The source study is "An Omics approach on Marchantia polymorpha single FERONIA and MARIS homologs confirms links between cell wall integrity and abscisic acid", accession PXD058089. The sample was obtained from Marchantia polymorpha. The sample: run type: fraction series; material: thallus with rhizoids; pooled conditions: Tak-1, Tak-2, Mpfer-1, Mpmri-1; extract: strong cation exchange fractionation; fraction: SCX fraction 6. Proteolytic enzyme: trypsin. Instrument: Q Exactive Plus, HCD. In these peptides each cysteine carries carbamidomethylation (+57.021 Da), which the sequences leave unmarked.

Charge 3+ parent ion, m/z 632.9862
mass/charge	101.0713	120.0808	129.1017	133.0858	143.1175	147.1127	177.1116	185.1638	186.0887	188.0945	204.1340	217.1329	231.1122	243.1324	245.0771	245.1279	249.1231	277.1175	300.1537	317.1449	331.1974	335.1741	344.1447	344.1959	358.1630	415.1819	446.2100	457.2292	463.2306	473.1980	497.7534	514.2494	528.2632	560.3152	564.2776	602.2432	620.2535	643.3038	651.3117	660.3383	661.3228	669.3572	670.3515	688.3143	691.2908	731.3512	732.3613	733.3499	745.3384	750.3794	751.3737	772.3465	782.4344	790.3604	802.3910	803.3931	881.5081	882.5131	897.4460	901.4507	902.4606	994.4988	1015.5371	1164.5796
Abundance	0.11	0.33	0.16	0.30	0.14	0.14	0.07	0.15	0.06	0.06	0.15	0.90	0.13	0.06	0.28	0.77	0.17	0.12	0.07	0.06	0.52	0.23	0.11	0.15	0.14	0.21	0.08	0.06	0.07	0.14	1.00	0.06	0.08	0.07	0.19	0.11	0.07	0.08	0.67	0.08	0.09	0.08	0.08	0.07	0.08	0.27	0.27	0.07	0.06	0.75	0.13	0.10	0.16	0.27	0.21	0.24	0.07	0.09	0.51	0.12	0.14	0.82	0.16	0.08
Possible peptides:
  EFVDELGIPFVSTQMGK (prob. 99%)
Mods: none
Explained intensity: 68%
Bonds covered: 12 of 16
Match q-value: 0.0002
Precursor neutral mass: 1895.937 Da
Order not fixed by the main ion series: E1-F2, V3-E5, L6-G7
Peak identities: 101.0713 (immonium Q) | 120.0808 (immonium F) | 129.1017 (y_1-H2O) | 147.1127 (y_1) | 204.1340 (y_2) | 217.1329 (int PF-CO) | 243.1324 (int EL) | 245.0771 (int DE) | 245.1279 (int PF) | 249.1231 (a_2) | 277.1175 (b_2) | 300.1537 (int ELG) | 317.1449 (int STQ) | 335.1741 (y_3) | 344.1447 (int VDE) | 344.1959 (int PFV) | 358.1630 (int DEL) | 415.1819 (int DELG) | 446.2100 (y_4-NH3) | 457.2292 (int VDEL) | 463.2306 (y_4) | 473.1980 (b_4-H2O) | 497.7534 (y_9 2+) | 564.2776 (y_5) | 602.2432 (b_5-H2O) | 620.2535 (b_5) | 651.3117 (y_6) | 750.3794 (y_7) | 772.3465 (b_7-H2O) | 790.3604 (b_7) | 897.4460 (y_8) | 994.4988 (y_9)
Probable second peptide in the scan: LQELANLVLVAGDIDPSK (3+, m/z 632.36): 331.1974 (y_3) | 669.3572 (b_6) | 731.3512 (y_7) | 782.4344 (b_7) | 802.3910 (y_8) | 881.5081 (b_8)